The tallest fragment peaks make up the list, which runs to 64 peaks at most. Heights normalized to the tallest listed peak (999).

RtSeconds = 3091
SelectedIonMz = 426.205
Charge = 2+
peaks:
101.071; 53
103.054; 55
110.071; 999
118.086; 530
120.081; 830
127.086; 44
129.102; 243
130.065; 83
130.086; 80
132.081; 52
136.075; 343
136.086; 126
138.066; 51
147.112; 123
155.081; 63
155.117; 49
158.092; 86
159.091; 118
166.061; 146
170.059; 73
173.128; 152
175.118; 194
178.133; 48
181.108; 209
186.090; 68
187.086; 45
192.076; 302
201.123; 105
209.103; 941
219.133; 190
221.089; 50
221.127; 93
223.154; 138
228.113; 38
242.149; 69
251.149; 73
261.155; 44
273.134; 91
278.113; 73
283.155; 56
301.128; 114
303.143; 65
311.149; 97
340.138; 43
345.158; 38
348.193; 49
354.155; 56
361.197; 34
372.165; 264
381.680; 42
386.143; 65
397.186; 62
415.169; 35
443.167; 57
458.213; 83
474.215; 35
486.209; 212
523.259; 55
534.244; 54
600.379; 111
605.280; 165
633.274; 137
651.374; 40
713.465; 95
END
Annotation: imm(H) = 110.071 | y1 = 118.086 | imm(F) = 120.081 | imm(Y) = 136.075 | a2 = 181.108 | y2-18 = 201.123 | b2 = 209.103 | y2 = 219.133 | int(HY-28) = 273.134 | int(YGG) = 278.113 | int(HY) = 301.128 | y3-18 = 348.193 | b3-18 = 354.155 | b3 = 372.165 | y7-18^2 = 381.680 | int(HYGG) = 415.169 | a5 = 458.213 | b5 = 486.209 | a6 = 605.280 | b6 = 633.274
Possible peptides:
* AHYGGFTV - strong, 95%
Monoisotopic mass: 850.3974 Da
Intensity explained: 60%
Organism: Homo sapiens
Specificity: one end was not made by the enzyme
Order not shown by the fragments: A1-H2

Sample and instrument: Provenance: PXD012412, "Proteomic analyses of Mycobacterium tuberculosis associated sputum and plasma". The study's record names Mycobacterium tuberculosis and Homo sapiens. Sample conditions: extract: FASP tryptic digest. Protease for the digest: trypsin. The measurements used Q Exactive as the mass spectrometer and HCD for fragmentation.